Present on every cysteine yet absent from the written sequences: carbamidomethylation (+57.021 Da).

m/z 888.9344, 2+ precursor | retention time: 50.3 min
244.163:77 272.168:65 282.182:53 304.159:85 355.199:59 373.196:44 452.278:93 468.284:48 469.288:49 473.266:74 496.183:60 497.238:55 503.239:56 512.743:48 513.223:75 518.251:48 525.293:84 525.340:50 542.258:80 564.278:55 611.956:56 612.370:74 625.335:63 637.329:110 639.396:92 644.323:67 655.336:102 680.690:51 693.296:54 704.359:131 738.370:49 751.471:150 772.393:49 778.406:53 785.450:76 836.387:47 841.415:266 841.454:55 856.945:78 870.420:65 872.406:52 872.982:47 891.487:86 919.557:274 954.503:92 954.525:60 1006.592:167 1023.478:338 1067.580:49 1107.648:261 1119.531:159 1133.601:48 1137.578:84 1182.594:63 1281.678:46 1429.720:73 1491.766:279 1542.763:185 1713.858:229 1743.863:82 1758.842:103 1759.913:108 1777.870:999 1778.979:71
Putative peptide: AYNM[+15.9949]VDIIHSVVDER
Estimated confidence: 0.99
Close rivals: none
Mods: oxidation on M4; Elemental formula: C76H121N21O26S; Monoisotopic mass: 1775.8512 Da; Error: +1.7 ppm; Explained intensity: 16%; Backbone bonds with an ion: 9 of 14; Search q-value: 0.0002; Residues whose order the peaks leave open: A1-Y2, N3-M4, S10-V11, V12-D13, E14-R15
Matched peaks: y2 304.159; b4 496.183; y4 518.251; y9-H2O++ 525.293; y6 704.359; y7 841.415; y8 954.503; y9 1067.580; y10 1182.594; y11 1281.678; y13 1542.763

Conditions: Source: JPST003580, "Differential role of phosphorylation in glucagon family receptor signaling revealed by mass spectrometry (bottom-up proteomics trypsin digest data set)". Material from Homo sapiens was analysed. Conditions of this sample: strain: FreeStyle 293-F; material: cells; treatment: biotinylated GCGR agonist; dose: 1 µM; time: 10 min. The proteins were cleaved with trypsin.